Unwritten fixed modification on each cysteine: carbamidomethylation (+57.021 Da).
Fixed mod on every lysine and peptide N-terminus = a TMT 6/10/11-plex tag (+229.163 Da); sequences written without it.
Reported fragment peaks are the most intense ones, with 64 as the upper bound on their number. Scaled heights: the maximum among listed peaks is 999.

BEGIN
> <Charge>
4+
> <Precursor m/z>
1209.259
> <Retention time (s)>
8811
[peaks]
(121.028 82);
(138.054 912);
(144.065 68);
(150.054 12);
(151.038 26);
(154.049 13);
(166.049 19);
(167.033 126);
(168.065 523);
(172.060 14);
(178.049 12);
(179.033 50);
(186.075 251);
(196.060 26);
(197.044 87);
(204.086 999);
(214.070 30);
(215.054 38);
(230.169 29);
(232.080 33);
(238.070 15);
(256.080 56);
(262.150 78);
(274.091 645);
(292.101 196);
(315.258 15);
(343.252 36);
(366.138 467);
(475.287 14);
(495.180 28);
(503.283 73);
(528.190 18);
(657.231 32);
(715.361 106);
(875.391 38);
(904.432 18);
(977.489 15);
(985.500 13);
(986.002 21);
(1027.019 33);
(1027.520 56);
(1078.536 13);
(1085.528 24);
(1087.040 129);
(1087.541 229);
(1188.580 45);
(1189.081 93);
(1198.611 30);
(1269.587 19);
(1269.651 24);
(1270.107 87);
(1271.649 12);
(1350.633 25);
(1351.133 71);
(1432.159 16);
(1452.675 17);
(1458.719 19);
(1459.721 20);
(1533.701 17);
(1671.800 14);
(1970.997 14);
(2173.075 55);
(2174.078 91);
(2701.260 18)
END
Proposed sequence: LCPDCPLLAPLNDSR carrying about 2864 Da of N-glycan of unsettled composition [very likely, 90%]
Observed mass: 4833.007 Da
Peaks accounted for:
138.054 ox HexNAc fragment
144.065 ox HexNAc fragment
168.065 ox HexNAc-2H2O
186.075 ox HexNAc-H2O
204.086 ox HexNAc
230.169 tag ion
262.150 y(2)
315.258 a(1)
343.252 b(1)
366.138 ox HexHexNAc
475.287 a(2)
503.283 b(2)
528.190 ox Hex2HexNAc
715.361 b(4)
875.391 b(5)
985.500 Y0^2
986.002 Y0^2 M+1
1085.528 b(7)
1087.040 Y1^2
1087.541 Y1^2 M+1
1188.580 Y2^2
1189.081 Y2^2 M+1
1198.611 b(8)
1269.651 b(9)
1350.633 Y4^2
1351.133 Y4^2 M+1
2173.075 Y1
2174.078 Y1 M+1

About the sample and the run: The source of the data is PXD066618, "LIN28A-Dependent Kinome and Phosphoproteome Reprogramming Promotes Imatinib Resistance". Sample from Homo sapiens. The study compares the proteome and phosphoproteome of the K562 chronic myeloid leukemia cell line with an imatinib-resistant derivative (ImR), cultured with or without imatinib, to find mediators of tyrosine kinase inhibitor resistance. Further TMT plexes compare ImR cells with LIN28A shRNA knockdown against scrambled control, and K562 cells overexpressing LIN28A against empty vector. Each run is a high-pH fraction of one multiplexed TMT-11plex pool, so conditions are mixed within each run. Sample details: material: cells; medium: IMDM with GlutaMAX and 10% fetal bovine serum; extract: pSer/pThr phosphopeptides (Ti4+-IMAC). Cleaved with trypsin. Fragmentation: HCD; instrument: Q Exactive Plus.